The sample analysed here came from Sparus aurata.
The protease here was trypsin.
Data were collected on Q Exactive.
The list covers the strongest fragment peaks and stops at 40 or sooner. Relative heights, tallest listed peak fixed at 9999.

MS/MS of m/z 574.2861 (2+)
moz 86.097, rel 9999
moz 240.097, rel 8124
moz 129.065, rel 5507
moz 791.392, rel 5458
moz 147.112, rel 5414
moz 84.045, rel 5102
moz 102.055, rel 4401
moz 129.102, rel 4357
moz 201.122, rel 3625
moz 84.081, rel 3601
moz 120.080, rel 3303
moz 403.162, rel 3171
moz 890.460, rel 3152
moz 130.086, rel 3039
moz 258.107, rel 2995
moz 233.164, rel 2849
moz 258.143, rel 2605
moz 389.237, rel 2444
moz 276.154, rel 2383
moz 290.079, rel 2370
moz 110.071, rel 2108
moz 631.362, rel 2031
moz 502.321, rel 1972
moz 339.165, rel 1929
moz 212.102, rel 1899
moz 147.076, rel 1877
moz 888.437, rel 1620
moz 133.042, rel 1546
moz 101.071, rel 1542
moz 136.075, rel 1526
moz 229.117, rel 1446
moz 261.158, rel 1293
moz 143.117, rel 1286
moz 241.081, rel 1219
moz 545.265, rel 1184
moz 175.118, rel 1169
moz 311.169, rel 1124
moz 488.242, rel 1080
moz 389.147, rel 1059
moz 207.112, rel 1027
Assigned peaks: 147.112 y1; 276.154 y2; 389.237 y3; 502.321 y4; 631.362 y5; 791.392 y6; 890.460 y7; 258.107 b2; 129.102 y1-H2O; 130.086 y1-NH3; 258.143 y2-H2O; 240.097 b2-H2O; 241.081 b2-NH3; 339.165 b3-H2O; 102.055 a1; 290.079 C(+57.02)E internal; 389.147 VC(+57.02)E internal; 403.162 C(+57.02)EL internal; 84.045 E-H2O immonium; 84.081 K-NH3 immonium; 86.097 L/I immonium; 101.071 Q immonium; 133.042 C(cam) immonium
Putative peptide: EQVC(+57.02)ELLEK (confidence 99%)
Calculated monoisotopic mass: 1146.5591 Da
Error: -1.2 ppm
Bond coverage: 7 of 8
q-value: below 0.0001
Protein match: Uncharacterized LOC115588455 (LOC115588455, A0A671TVD5)
Organism: Sparus aurata
Neutral mass: 1146.558 Da
Order taken from the database: E1-Q2